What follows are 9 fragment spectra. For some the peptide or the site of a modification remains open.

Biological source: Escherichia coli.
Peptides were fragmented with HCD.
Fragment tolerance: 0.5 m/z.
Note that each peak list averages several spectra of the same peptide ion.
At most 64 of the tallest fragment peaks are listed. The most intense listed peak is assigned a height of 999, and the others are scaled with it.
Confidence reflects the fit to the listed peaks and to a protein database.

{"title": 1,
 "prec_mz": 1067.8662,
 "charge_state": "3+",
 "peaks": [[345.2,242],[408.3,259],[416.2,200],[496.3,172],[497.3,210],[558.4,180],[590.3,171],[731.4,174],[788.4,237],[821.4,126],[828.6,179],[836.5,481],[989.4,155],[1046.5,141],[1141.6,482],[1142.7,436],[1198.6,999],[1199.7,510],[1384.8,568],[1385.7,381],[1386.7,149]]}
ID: TAGSSGANPFAC[Carbamidomethyl]IAAGIASLWGPAHGGANEAAL[Label:13C(6)]K - possible, 60%
Ions assigned:
408.3: y4+
590.3: y18+++
828.6: y17++
836.5: y9+
1141.6: y12+
1142.7: y12+ isotope
1198.6: y13+
1199.7: y13+ isotope
1384.8: y14+
1385.7: y14+ isotope

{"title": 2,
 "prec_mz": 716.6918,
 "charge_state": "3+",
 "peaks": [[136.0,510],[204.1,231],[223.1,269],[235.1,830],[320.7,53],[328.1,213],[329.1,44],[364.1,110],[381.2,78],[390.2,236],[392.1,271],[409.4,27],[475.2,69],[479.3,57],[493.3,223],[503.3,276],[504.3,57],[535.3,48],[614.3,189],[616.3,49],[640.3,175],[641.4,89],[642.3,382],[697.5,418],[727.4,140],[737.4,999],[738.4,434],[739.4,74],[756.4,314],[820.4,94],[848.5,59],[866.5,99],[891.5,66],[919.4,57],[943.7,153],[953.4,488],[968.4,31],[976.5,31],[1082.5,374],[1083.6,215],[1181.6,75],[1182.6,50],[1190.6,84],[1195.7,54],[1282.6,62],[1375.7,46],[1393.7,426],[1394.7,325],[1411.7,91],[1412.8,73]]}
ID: YVELHIPDDISEPHLGEGK - confident, 99%
PTMs: none | Taxon: Escherichia coli
Ions assigned:
136.0: Y immonium
204.1: y2+
235.1: a2+
320.7: y6++
364.1: a3+
390.2: y4+
392.1: b3+
503.3: y5+
504.3: y5+ isotope
614.3: a5+
640.3: y6+
641.4: y6+ isotope
642.3: b5+
697.5: y13++
727.4: a6+
737.4: y7+
738.4: y7+ isotope
848.5: y8-H2O+
866.5: y8+
943.7: y17++
953.4: y9+
1082.5: b9+
1083.6: b9+ isotope
1181.6: y11+
1182.6: y11+ isotope
1195.7: b10+
1282.6: b11+
1375.7: y13-H2O+
1393.7: y13+
1394.7: y13+ isotope
1411.7: b12+
1412.8: b12+ isotope

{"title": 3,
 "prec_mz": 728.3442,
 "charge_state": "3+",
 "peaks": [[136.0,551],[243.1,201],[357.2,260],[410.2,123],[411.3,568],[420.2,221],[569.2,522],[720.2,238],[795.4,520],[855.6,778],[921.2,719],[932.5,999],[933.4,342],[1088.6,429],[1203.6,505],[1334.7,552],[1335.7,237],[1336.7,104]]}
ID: VNEIETYMDGVHLIC[Methylthio]TTAK - probable, 90%
PTMs: methylthio (MMTS) blocking on C15 | Taxon: Escherichia coli
Ions assigned:
136.0: Y immonium
420.2: y4+
569.2: y5+
795.4: y7+
855.6: y15-H2O++
921.2: y16++
932.5: y8+
933.4: y8+ isotope
1088.6: y10+
1203.6: y11+
1334.7: y12+
1335.7: y12+ isotope

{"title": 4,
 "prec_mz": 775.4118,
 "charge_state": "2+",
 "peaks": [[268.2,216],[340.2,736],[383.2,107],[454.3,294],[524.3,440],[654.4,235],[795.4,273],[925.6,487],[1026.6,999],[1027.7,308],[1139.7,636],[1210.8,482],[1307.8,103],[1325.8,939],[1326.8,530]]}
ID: SHDALTAVTSL[Label:13C(6)]SVDK - confident, 99%
PTMs: a heavy SILAC label on L11 | Taxon: Escherichia coli
Ions assigned:
340.2: b3+
383.2: a4+
454.3: y9-H2O++
524.3: b5+
654.4: y6+
795.4: b8+
925.6: y9+
1026.6: y10+
1027.7: y10+ isotope
1139.7: y11+
1210.8: y12+
1307.8: y13-H2O+
1325.8: y13+
1326.8: y13+ isotope

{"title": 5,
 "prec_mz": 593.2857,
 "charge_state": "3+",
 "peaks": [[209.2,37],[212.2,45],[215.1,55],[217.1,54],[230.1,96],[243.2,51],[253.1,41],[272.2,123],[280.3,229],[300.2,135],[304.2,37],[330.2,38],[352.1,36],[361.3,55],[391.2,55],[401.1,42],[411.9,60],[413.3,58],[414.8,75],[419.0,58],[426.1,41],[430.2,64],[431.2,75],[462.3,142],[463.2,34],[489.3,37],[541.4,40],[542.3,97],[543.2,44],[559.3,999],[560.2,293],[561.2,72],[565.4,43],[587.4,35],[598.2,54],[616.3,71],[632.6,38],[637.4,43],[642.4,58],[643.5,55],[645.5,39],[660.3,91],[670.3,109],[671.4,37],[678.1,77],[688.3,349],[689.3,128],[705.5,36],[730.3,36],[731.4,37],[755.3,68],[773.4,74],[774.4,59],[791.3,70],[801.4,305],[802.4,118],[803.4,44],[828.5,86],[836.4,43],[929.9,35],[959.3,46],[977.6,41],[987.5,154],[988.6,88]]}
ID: TQMSETIWLEPASER - confident, 99%
PTMs: none | Taxon: Escherichia coli
Ions assigned:
212.2: b2-H2O+
230.1: b2+
280.3: y5++
304.2: y2+
361.3: b3+
391.2: y3+
430.2: b4-H2O+
431.2: b4-NH3+
462.3: y4+
463.2: y4+ isotope
559.3: y5+
660.3: b6-H2O+
670.3: y6-H2O+
688.3: y6+
689.3: y6+ isotope
791.3: b7+
801.4: y7+
987.5: y8+
988.6: y8+ isotope

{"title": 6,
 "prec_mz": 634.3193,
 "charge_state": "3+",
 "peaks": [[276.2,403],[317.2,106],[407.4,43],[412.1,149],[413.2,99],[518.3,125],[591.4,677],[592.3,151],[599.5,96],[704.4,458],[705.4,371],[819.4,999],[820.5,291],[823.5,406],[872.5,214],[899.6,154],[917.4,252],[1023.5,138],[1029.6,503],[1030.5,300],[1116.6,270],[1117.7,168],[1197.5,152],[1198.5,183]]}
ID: SSC[Carbamidomethyl]SLLHSPIDLSVETR - probable, 90%
PTMs: carbamidomethylation on C3 | Taxon: Escherichia coli
Ions assigned:
276.2: y2+
317.2: b3-H2O+
591.4: y5+
592.3: y5+ isotope
599.5: b11++
704.4: y6+
819.4: y7+
820.5: y7+ isotope
872.5: b8+
1029.6: y9+
1030.5: y9+ isotope
1116.6: y10+
1117.7: y10+ isotope
1197.5: b11+

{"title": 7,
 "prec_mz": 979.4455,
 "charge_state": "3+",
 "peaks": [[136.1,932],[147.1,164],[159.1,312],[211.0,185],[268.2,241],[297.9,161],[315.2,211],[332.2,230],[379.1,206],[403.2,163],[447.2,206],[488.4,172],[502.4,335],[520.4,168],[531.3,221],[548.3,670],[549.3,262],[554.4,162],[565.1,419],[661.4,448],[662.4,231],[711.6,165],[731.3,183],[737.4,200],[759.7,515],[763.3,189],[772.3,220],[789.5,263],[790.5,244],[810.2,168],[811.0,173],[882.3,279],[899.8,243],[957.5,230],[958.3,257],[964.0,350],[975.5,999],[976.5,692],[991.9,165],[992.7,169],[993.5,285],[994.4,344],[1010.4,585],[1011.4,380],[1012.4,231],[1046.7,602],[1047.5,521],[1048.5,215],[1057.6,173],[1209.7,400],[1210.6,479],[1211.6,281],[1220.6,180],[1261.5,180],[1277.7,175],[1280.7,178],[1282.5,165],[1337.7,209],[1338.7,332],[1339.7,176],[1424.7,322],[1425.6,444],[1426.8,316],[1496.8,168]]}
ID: YTDNASETQPLGYASGAYAWQLTDN[Deamidated]AK - possible, 60%; else YTDN[Deamidated]ASETQPLGYASGAYAWQLTDNAK - unlikely, 25%; else YTDNASETQPLGYASGAYAWQ[Deamidated]LTDNAK - unlikely, 10%
Same sequence; the site is what is uncertain.
Taxon: Escherichia coli
Ions assigned (first sequence):
136.1: Y immonium
147.1: y1+
159.1: W immonium
315.2: y3-H2O+
531.3: y5-H2O+
549.3: y5+
554.4: b10++
565.1: b5+
763.3: b7-H2O+
772.3: y7-H2O+
882.3: b8+
964.0: y18++
976.5: y8+
993.5: b9-NH3+
1010.4: b9+
1011.4: b9+ isotope
1047.5: y9+
1048.5: y9+ isotope
1210.6: y10+
1211.6: y10+ isotope
1220.6: b11+
1277.7: b12+
1338.7: y12+
1339.7: y12+ isotope
1425.6: y13+
1426.8: y13+ isotope
1496.8: y14+

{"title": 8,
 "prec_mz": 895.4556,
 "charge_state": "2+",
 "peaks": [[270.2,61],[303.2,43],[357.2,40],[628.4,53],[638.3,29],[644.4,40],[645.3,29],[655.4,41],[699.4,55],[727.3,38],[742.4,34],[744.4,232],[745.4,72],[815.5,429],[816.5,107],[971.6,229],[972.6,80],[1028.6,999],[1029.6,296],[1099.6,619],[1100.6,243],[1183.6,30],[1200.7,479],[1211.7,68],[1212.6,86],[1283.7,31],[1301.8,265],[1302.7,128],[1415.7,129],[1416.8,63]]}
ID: VTSSNTTAGGVATGSGLGPR - probable, 90%
PTMs: none | Taxon: Escherichia coli
Ions assigned:
270.2: b3-H2O+
357.2: b4-H2O+
699.4: y16-H2O++
727.3: y8-NH3+
744.4: y8+ or b8-H2O+
815.5: y9+
816.5: y9+ isotope
971.6: y11+
972.6: y11+ isotope
1028.6: y12+
1099.6: y13+
1100.6: y13+ isotope
1183.6: y14-NH3+
1200.7: y14+
1283.7: y15-H2O+
1301.8: y15+
1302.7: y15+ isotope
1415.7: y16+
1416.8: y16+ isotope

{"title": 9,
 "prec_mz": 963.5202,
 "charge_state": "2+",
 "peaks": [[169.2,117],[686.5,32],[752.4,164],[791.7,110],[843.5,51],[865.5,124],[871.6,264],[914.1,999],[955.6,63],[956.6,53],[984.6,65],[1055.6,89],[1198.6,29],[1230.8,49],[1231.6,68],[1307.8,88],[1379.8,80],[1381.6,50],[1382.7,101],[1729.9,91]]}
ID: VPPEPVHADIPVGAVSDVK - probable, 90%
PTMs: none | Taxon: Escherichia coli
Ions assigned:
169.2: a2+
752.4: y15++
865.5: y17++
871.6: y9+
914.1: y18++
984.6: y10+
1055.6: b10+
1307.8: y13+
1379.8: b14+
1729.9: y17+